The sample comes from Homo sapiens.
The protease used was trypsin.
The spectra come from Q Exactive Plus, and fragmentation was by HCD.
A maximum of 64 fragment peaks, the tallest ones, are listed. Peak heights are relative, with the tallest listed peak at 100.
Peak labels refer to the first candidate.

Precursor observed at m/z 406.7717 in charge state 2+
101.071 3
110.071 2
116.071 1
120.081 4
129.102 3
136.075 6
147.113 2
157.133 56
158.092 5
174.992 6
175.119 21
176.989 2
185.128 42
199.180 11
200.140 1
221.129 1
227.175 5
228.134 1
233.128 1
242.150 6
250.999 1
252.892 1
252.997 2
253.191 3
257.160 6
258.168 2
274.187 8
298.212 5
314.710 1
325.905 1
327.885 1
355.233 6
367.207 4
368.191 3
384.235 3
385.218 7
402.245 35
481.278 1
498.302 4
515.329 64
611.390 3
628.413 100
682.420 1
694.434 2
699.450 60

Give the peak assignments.
101.07 = immonium Q, 157.13 = a2, 158.09 = y1-NH3, 175.12 = y1, 185.13 = b2, 199.18 = int(LL-CO), 200.14 = int(QV-CO), 227.18 = int(LL), 228.13 = int(QV), 242.15 = int(LQ), 257.16 = y2-NH3, 258.17 = y4++, 274.19 = y2, 298.21 = b3, 314.71 = y5++, 355.23 = int(LLQ), 384.24 = y3-H2O, 385.22 = y3-NH3, 402.25 = y3, 498.30 = y4-NH3, 515.33 = y4, 611.39 = y5-NH3, 628.41 = y5, 682.42 = y6-NH3, 699.45 = y6

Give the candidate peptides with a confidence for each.
LALLQVR [near certain, 99%]

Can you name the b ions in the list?
b2 and b3.